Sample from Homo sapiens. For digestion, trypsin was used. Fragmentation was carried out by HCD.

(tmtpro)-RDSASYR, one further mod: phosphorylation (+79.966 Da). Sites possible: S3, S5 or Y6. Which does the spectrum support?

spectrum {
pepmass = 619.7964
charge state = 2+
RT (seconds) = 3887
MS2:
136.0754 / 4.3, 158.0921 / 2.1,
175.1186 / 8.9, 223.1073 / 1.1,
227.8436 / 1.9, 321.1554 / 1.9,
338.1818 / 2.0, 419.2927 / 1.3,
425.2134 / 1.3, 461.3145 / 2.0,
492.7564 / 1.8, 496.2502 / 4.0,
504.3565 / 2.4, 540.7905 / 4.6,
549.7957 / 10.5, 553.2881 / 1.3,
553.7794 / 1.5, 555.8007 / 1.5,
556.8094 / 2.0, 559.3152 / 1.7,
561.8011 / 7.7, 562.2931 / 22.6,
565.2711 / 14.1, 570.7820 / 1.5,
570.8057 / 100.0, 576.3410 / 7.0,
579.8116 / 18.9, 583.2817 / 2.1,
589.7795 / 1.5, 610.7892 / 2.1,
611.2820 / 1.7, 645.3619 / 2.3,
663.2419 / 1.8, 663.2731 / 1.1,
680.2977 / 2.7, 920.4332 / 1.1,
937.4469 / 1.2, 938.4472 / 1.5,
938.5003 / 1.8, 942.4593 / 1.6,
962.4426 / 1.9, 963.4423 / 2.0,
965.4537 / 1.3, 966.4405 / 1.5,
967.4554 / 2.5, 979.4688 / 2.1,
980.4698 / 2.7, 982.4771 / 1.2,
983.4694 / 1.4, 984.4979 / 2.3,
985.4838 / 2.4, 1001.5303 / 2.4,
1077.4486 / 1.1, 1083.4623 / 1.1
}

Modified at S3: (tmtpro)-RDS(ph)ASYR. Putting the modification on S3 matches y3 at 425.2134 and y4 at 496.2502; putting it on S5 does not. y2 at 338.1818, y3 at 425.2134 and y4 at 496.2502 will fit S3 but will not fit Y6.

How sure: 0.99
Marked peaks:
p-H3PO4++	570.8057
y5-H3PO4	565.2711
y1	175.1186
b2	576.3410
immonium Y	136.0754
y4	496.2502
y6-H3PO4	680.2977
b3-H3PO4	645.3619
y1-NH3	158.0921
p-H2O++	610.7892
y2	338.1818
b1	461.3145
y2-NH3	321.1554
y5	663.2419
b2-NH3	559.3152
p-NH3++	611.2820
y3	425.2134